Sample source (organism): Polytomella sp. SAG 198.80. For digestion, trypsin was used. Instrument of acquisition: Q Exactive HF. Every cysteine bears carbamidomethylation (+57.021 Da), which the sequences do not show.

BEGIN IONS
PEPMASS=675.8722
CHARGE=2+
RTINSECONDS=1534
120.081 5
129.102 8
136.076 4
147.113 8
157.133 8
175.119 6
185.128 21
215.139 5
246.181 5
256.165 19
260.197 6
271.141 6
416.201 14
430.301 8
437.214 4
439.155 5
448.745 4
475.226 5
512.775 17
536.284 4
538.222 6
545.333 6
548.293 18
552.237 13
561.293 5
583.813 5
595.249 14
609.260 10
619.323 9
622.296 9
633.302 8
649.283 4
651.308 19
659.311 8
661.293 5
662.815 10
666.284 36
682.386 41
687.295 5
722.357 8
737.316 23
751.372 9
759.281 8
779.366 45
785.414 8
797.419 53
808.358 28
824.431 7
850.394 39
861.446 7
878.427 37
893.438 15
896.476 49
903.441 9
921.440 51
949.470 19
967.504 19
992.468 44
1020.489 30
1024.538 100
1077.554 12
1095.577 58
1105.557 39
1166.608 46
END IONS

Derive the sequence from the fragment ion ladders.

The precursor ion (m/z 675.8722, charge 2+) has a neutral mass of 1349.730 Da.

Start at 19.018 (water plus a proton) and follow the y series from the C-terminus:
y1 147.113: +128.095 = K
y2 246.181: +99.068 = V
y4 430.301: +184.120 = a gap, perhaps A + L/I
y5 545.333: +115.032 = D
y6 682.386: +137.053 = H
y7 797.419: +115.033 = D
y8 896.476: +99.057 = V
y9 967.504: +71.028 = A
y10 1024.538: +57.034 = G
y11 1095.577: +71.039 = A
y12 1166.608: +71.031 = A
Last y ion to whole peptide (MH+): 184.13 = a gap, perhaps A + L/I

b ions in order from the N-terminus, measured from a proton (1.007):
b2 185.128: +184.121 = a gap, perhaps A + L/I
b3 256.165: +71.037 = A
b(n) 921.440: +665.275 = residues left unassigned
b(n) 992.468: +71.028 = A
b(n) 1105.557: +113.089 = L/I
Gap between the last b ion and the whole peptide (MH+, less water): 227.17 = a gap, perhaps K + V

Sequence with mass gaps: [gap 184.121]AAGAVDHDALVK. L = Leu or Ile.

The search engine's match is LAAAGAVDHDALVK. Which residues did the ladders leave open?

- LA: calculated 184.121, observed 184.121
Calculated mass 1349.730 Da; observed 1349.730 Da.

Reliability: 0.99
Fragment annotation: 129.102 is y(1)-H2O, 147.113 is y(1), 157.133 is a(2), 185.128 is b(2), 246.181 is y(2), 256.165 is b(3), 271.141 is AAAG internal, 430.301 is y(4), 437.214 is HDAL internal, 439.155 is DHDA internal, 448.745 is y(8)++, 512.775 is y(10)++, 545.333 is y(5), 548.293 is y(11)++, 583.813 is y(12)++, 619.323 is y(13)++, 682.386 is y(6), 797.419 is y(7), 896.476 is y(8), 903.441 is b(10)-H2O, 921.440 is b(10), 967.504 is y(9), 992.468 is b(11), 1024.538 is y(10), 1077.554 is y(11)-H2O, 1095.577 is y(11), 1105.557 is b(12), 1166.608 is y(12)